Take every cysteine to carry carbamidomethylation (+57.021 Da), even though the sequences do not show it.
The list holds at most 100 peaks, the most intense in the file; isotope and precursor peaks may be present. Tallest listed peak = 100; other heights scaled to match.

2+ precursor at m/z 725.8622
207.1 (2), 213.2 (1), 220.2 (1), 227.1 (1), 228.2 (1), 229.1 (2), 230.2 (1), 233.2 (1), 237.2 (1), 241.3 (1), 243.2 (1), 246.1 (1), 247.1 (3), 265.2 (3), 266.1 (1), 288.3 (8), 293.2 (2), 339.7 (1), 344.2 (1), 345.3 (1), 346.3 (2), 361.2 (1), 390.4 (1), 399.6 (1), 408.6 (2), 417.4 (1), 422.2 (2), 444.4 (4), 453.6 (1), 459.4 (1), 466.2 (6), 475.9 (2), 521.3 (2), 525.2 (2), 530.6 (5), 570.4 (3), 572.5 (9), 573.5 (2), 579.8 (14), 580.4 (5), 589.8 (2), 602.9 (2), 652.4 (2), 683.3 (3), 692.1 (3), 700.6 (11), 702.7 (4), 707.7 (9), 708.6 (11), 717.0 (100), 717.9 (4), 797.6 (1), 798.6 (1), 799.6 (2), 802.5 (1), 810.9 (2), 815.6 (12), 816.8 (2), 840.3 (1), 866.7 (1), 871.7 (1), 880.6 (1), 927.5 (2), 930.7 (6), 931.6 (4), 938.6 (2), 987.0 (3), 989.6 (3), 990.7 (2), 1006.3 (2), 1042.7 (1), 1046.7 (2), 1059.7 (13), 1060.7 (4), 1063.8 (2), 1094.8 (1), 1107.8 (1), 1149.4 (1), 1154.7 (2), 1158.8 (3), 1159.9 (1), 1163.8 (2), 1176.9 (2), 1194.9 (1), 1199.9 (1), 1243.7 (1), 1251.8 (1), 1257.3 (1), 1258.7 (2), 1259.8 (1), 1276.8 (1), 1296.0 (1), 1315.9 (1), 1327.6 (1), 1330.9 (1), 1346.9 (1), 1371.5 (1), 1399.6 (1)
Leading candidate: EYVEDDKQGVLR
ID confidence: 99%
PTMs: none
Formula: C62H99N17O23
Calculated mass: 1449.7100 Da
Share of listed intensity explained: 64%
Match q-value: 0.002
Protein match: Small ribosomal subunit protein uS8 (rpsH, A6QJ78)
Protein positions: 50-61
Neutral mass: 1449.710 Da
Cleavage: one end was not made by the enzyme
Order not fixed by the main ion series: E1-Y2, G9-V10, L11-R12
Annotated peaks:
- prec-H2O++, 717.0
- y10++, 579.8
- y9, 1059.7
- y7, 815.6
- y6, 700.6
- y5, 572.5
- y2, 288.3
- y8, 930.7
- y8++, 466.2
- y9++, 530.6
- y8 M+1, 931.6
- y9 M+1, 1060.7
- y4, 444.4
- a2, 265.2
- y10, 1158.8
- b8-H2O, 989.6
- b2, 293.2
- y7 M+1, 816.8
- y5 M+1, 573.5
- b10, 1163.8
- y10 M+1, 1159.9

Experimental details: The biological material was derived from Staphylococcus aureus subsp. aureus str. Newman. Experimental condition: strain: Newman; material: cells; medium: chemically defined medium without methionine; treatment: methionine addition after methionine deprivation; dose: 10 mM methionine. Cleavage enzyme: trypsin. Fragments were measured at unit resolution, so match them within 0.5 m/z.